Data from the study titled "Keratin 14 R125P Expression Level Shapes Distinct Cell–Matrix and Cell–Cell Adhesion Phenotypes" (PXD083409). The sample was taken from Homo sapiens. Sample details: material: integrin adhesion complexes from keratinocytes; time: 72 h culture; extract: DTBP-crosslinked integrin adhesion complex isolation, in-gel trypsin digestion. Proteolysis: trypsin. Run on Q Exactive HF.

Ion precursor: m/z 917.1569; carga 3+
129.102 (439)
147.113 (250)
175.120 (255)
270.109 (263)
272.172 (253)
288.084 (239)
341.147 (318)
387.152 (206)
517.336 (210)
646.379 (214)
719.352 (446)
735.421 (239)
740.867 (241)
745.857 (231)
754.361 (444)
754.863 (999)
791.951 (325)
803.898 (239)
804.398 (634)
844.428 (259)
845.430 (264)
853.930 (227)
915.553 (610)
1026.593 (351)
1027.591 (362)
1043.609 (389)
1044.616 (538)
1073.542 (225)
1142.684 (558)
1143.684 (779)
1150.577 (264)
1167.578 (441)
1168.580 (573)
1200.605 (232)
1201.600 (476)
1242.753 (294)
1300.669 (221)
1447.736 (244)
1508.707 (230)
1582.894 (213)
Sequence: KALHEGVGSGSGSPDGAVVQGLVEKLEK with an M+1 precursor (prob. 0.80)
Peak labels: y1-H2O (129.10) | y1 (147.11) | int. PDG (270.11) | int. PDGA (341.15) | y4 (517.34) | y5 (646.38) | b7 (735.42) | b17^2 (754.36) | b17^2 13C (754.86) | b18^2 (803.90) | b18^2 13C (804.40) | b19-H2O^2 (844.43) | y8 (915.55) | y9-NH3 (1026.59) | y9-NH3 13C (1027.59) | y9 (1043.61) | y9 13C (1044.62) | y10 (1142.68) | y10 13C (1143.68) | b13 (1167.58) | b13 13C (1168.58)